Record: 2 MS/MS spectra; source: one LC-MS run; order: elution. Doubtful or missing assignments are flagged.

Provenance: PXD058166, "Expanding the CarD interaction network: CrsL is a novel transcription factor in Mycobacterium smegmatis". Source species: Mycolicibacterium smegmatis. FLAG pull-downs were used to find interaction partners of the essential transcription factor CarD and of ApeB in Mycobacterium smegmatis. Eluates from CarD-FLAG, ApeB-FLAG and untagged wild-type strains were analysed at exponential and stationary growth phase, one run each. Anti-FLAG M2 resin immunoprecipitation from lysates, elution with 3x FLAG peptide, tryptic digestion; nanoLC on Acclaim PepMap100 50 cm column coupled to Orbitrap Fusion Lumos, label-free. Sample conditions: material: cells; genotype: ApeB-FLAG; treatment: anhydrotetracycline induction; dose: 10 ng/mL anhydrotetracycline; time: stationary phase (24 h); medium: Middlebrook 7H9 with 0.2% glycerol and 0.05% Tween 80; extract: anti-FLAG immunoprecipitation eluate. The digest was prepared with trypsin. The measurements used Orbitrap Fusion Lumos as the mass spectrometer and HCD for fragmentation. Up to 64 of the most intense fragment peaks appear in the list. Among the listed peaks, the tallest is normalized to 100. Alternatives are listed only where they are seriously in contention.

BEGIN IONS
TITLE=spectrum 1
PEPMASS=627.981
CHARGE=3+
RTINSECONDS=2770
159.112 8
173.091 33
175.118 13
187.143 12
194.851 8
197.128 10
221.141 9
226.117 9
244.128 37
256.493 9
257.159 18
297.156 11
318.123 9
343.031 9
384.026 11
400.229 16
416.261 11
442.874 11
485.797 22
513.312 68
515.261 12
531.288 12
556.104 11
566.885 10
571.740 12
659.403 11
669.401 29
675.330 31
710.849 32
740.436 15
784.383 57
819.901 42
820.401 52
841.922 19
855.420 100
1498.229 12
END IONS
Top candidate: TAAAFALAC[Carbamidomethyl]DQAGVPLQR with a sodium ion in place of a proton (+21.982 Da); the site is not settled
Probability: 90%
Peak identities:
* 855.420 = y16++
* 513.312 = y4
* 784.383 = y14++
* 820.401 = y15++ isotope
* 819.901 = y15++
* 244.128 = b3
* 173.091 = b2
* 710.849 = y13++
* 675.330 = y12++
* 669.401 = y6
* 257.159 = y4++
* 740.436 = y7
* 175.118 = y1
* 515.261 = b6-H2O
* 297.156 = b4-H2O
* 416.261 = y3
* 197.128 = internal-VP
* 226.117 = b3-H2O

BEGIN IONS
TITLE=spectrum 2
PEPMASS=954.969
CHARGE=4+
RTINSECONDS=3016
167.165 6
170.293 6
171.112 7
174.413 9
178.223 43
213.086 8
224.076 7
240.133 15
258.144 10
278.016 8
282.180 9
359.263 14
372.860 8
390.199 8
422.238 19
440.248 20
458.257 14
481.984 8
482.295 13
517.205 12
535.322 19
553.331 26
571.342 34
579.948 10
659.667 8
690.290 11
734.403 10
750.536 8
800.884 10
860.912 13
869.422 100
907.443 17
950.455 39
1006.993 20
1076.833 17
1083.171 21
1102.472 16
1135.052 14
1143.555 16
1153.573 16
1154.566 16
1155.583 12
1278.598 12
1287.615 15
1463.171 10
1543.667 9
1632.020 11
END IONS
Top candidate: VASISLPTSC[Carbamidomethyl]ASAGTQC[Carbamidomethyl]LISGW[Oxidation]GNTKSSGTSYPDVLK
Probability: 35%
Peak identities:
* 869.422 = y16-H2O++
* 950.455 = y18++
* 571.342 = b6
* 553.331 = b6-H2O
* 440.248 = b5-H2O
* 1006.993 = y19++
* 1143.555 = y21++
* 1153.573 = y11
* 240.133 = b3-H2O
* 359.263 = y3
* 458.257 = b5
* 517.205 = internal-PTSC[Carbamidomethyl]A
* 258.144 = b3
* 734.403 = y6
* 213.086 = internal-PD
* 171.112 = b2